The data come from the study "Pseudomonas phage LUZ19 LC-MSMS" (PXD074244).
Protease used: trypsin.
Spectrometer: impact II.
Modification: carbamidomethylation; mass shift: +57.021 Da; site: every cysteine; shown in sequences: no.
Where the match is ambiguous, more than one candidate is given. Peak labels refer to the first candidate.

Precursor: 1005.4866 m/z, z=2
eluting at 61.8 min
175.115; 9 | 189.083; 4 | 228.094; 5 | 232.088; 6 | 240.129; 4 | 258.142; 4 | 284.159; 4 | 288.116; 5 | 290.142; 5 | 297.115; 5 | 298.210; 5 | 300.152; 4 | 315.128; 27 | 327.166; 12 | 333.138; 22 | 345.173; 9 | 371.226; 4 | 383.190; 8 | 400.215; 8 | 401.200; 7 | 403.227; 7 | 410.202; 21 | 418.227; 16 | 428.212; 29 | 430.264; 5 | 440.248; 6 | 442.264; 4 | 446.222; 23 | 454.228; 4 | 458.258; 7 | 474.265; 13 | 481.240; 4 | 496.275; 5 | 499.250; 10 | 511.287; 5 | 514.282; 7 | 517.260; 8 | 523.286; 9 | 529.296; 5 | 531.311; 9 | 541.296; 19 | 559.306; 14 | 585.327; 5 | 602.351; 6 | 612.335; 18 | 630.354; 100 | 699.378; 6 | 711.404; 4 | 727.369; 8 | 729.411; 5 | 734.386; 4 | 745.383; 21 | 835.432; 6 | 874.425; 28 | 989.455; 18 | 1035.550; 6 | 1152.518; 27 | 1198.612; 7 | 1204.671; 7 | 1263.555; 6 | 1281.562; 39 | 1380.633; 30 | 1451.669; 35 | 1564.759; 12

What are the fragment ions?
290.14 (y2) | 403.23 (y3) | 474.27 (y4) | 745.38 (y7) | 874.43 (y8) | 989.46 (y9) | 1152.52 (y10) | 1281.56 (y11) | 1451.67 (y13) | 1564.76 (y14) | 333.14 (b4) | 446.22 (b5) | 559.31 (b6) | 630.35 (b7) | 729.41 (b8) | 1380.63 (b13) | 727.37 (y7-H2O) | 1263.56 (y11-H2O) | 228.09 (b3-H2O) | 315.13 (b4-H2O) | 428.21 (b5-H2O) | 541.30 (b6-H2O) | 612.34 (b7-H2O) | 711.40 (b8-H2O) | 418.23 (a5) | 531.31 (a6) | 602.35 (a7) | 258.14 (internal GSL) | 298.21 (internal LLA) | 371.23 (internal GSLL)

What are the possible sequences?
TSGSLLAVEYDEN(deam)GVALDR
ID confidence: 0.95

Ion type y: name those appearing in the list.
y2, y3, y4, y7, y8, y9, y10, y11, y13 and y14.

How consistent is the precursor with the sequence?
Theoretical m/z = 1005.4867, thus error = -0.1 ppm.

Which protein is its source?
Internal virion protein (gp36, A9J7C3), residues 670 to 688.